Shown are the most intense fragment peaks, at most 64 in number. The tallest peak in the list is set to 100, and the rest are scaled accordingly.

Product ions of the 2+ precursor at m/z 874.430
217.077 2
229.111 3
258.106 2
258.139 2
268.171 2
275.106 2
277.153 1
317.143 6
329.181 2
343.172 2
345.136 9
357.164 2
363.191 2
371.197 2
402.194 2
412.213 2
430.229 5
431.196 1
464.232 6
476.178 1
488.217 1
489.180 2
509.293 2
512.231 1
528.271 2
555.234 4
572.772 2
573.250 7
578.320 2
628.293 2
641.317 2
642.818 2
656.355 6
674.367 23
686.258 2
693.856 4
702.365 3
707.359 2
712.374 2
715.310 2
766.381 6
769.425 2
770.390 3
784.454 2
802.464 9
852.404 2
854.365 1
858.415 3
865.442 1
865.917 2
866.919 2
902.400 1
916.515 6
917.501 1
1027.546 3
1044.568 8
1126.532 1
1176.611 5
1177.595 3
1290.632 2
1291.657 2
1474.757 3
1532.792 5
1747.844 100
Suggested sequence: SEGAIDMQNKPITSEK
Confidence in the match: confident
Mods: none; Calculated mass: 1746.8458 Da; Cleavages seen: 11 of 15; Protein match: ATP-dependent 6-phosphofructokinase, platelet type (Pfkp, Q9WUA3); Protein's organism: Mus musculus; Measured neutral mass: 1746.845 Da; Order not fixed by the main ion series: S1-E2, P11-I12, S14-K16
Peak labels: parent = 1747.844; y6 = 674.367; y7 = 802.464; b4 = 345.136; y9 = 1044.568; b6 = 573.250; y8 = 916.515; y14(2+) = 766.381; y6-18 = 656.355; y4 = 464.232; a4 = 317.143; y12-17(2+) = 693.856; b6-18 = 555.234; y12(2+) = 702.365; y9-17 = 1027.546; y13 = 1474.757; y11 = 1290.632; EGA internal = 258.106; b12(2+) = 642.818; y3 = 363.191; parent-17(2+) = 865.917; y7-18 = 784.454; AIDM internal = 431.196; IDMQ internal = 488.217

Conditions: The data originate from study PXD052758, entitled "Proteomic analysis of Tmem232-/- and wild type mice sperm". The biological material was derived from Mus musculus. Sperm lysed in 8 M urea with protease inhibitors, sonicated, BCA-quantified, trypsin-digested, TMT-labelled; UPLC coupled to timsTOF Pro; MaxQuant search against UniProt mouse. The peptides result from digestion with trypsin. Acquisition was done on timsTOF Pro. The software merged each recognised isotope cluster into one peak at charge 1.